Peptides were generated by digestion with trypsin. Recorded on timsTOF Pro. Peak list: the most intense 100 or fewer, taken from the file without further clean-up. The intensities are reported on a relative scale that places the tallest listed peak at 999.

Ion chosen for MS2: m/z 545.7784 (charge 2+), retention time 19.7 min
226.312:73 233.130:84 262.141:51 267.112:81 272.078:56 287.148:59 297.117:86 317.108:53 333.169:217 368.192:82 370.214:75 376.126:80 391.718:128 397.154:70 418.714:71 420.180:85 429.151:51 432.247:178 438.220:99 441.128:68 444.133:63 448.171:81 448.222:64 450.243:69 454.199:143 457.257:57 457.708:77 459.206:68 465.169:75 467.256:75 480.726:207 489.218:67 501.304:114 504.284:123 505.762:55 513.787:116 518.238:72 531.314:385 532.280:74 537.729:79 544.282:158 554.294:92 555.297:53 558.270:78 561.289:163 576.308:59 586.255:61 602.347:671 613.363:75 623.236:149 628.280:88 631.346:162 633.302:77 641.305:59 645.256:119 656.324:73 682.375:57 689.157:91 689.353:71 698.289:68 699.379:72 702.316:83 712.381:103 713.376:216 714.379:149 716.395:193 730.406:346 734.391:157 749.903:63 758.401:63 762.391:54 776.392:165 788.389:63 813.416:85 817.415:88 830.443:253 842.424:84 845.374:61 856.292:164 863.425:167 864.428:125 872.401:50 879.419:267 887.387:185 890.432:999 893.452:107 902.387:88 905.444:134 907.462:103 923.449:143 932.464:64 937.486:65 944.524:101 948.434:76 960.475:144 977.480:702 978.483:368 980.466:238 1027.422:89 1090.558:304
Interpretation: LSC[Carbamidomethyl]QAVVADK (0.99)
Elemental formula: C45H79N13O16S; Calculated mass: 1089.5488 Da; Matched intensity: 37%; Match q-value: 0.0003; Stretches of unproven order: D9-K10
Matched peaks: [(262.141, "y(2)"), (432.247, "y(4)"), (531.314, "y(5)"), (602.347, "y(6)"), (730.406, "y(7)"), (890.432, "y(8)"), (977.480, "y(9)"), (489.218, "b(4)"), (758.401, "b(7)"), (713.376, "y(7)-NH3"), (480.726, "y(9)-NH3^2"), (641.305, "b(6)-H2O"), (1090.558, "parent"), (459.206, "internal C[Carbamidomethyl]QAV"), (714.379, "y(7)-NH3 iso1"), (978.483, "y(9) iso1")]